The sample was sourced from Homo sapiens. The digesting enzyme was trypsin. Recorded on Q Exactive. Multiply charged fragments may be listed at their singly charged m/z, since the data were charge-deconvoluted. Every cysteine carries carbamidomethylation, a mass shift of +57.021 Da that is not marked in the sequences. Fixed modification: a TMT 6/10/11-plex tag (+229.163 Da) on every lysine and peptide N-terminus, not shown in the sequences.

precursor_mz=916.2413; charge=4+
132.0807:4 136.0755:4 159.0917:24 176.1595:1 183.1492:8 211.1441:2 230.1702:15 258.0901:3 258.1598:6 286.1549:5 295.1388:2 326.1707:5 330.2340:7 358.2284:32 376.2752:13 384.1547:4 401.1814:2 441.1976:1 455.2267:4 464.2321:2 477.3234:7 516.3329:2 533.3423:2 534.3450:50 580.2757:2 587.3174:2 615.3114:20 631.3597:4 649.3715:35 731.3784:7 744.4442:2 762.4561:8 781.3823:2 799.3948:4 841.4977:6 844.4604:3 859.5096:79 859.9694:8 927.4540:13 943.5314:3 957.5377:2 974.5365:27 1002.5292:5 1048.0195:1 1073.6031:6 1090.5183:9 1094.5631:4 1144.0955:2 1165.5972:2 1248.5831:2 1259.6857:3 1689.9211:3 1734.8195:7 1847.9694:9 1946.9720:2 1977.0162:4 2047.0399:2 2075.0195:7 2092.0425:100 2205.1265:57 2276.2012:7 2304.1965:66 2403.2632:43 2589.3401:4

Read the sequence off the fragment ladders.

Precursor neutral mass is 3660.936 Da (m/z 916.2413, charge state 4+).

The y ions, taken from the C-terminus, build up from water plus a proton (19.018):
y1 376.2752: +357.2574 = K(+229.16)
y2 477.3234: +101.0482 = T
y3 534.3450: +57.0216 = G
y4 649.3715: +115.0265 = D
y5 762.4561: +113.0846 = L/I
y6 859.5096: +97.0535 = P
y7 974.5365: +115.0269 = D
y8 1073.6031: +99.0666 = V
y9 1259.6857: +186.0826 = W
MH+ exceeds the last y ion by 2402.26, corresponding to a stretch that the mass alone does not identify

Series: b; read from: N-terminus; start: a proton (1.007):
b1 358.2284: +357.2211 = Q with the terminal +229.16
b3 615.3114: +257.0830 = a gap that fits C(+57.02) + P, or E + Q (order open)
b5 799.3948: +184.0834 = a gap that fits P + S (order open)
b6 927.4540: +128.0592 = Q
b7 1090.5183: +163.0643 = Y
b9 1248.5831: +158.0648 = a gap that fits A + S, or G + T (order open)
b? 1847.9694: +599.3863 = a stretch that the mass alone does not identify
b? 1977.0162: +129.0468 = E
b? 2092.0425: +115.0263 = D
b? 2205.1265: +113.0840 = L/I
b? 2304.1965: +99.0700 = V
b? 2403.2632: +99.0667 = V
b? 2589.3401: +186.0769 = W

Partial sequence: Q(257.0830 Da)(184.0834 Da)QY(158.0648 Da)(599.3863 Da)EDLVVWVDPLDGTK. Mass does not tell L from I, so L stands for either.

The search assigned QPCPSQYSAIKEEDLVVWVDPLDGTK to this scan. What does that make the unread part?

Gap 257.0830 -> PC(cam) (257.083)
Gap 184.0834 -> PS (184.085)
Gap 158.0648 -> SA (158.069)
Gap 599.3863 -> IK(tmt)E (599.385)
Peptide mass: 3660.932 Da (calculated).

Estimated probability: 0.99
Explained peaks:
ion	m/z
imm(Y)	136.0755
imm(W)	159.0917
internal PL-CO	183.1492
internal PL	211.1441
tag ion	230.1702
internal PC	258.0901
internal VW-CO	258.1598
internal VW	286.1549
internal DPL	326.1707
a1	330.2340
b1	358.2284
y1	376.2752
internal WVD	401.1814
internal DPLD	441.1976
y2	477.3234
y3-H2O	516.3329
y3	534.3450
a3	587.3174
b3	615.3114
y4-H2O	631.3597
y4	649.3715
internal KEED	731.3784
y5-H2O	744.4442
y5	762.4561
b5-H2O	781.3823
b5	799.3948
y6-H2O	841.4977
y6	859.5096
b11++	859.9694
b6	927.4540
y7	974.5365
y8	1073.6031
b7	1090.5183
b15-NH3++	1094.5631
b16-NH3++	1144.0955
b9	1248.5831
y9	1259.6857
b12	1847.9694
b13	1977.0162
b14-NH3	2075.0195
b14	2092.0425
b15	2205.1265
a16	2276.2012
b16	2304.1965
b17	2403.2632
b18	2589.3401